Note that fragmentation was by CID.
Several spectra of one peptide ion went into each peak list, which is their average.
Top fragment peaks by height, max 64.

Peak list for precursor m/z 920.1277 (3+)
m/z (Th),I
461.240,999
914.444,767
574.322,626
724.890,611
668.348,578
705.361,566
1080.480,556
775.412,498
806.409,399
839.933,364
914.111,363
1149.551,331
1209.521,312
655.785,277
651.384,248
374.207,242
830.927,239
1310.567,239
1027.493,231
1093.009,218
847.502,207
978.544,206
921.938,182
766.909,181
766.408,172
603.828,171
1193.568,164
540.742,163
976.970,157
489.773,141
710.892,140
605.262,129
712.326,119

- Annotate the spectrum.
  [(374.207, "y3"), (461.240, "y4"), (574.322, "y5"), (705.361, "y6"), (806.409, "y7"), (1080.480, "y9"), (540.742, "y9 2+"), (1209.521, "y10"), (605.262, "y10 2+"), (1310.567, "y11"), (655.785, "y11 2+"), (712.326, "y12 2+"), (651.384, "b6"), (847.502, "b8"), (978.544, "b9"), (489.773, "b9 2+"), (603.828, "b11 2+"), (668.348, "b12 2+"), (724.890, "b13 2+"), (775.412, "b14 2+"), (839.933, "b15 2+"), (976.970, "b17 2+"), (1027.493, "b18 2+"), (1093.009, "b19 2+"), (1149.551, "b20 2+"), (766.408, "b14-H2O 2+"), (830.927, "b15-H2O 2+"), (914.111, "prec-H2O 3+"), (914.444, "prec-NH3 3+"), (766.909, "b14-H2O 2+ M+1")]

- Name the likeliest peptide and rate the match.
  {"IRPGINPVMIDELTEC[Carbamidomethyl]NTMLSAQR": "very high, 99%"}

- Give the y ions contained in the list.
  y3, y4, y5, y6, y7, y9, y10, y11 and y12.

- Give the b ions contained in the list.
  b6, b8, b9, b11, b12, b13, b14, b15, b17, b18, b19 and b20.

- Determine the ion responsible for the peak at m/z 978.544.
  The peak at m/z 978.544 comes from b9, that is, the first 9 residues (IRPGINPVM), charge 1+.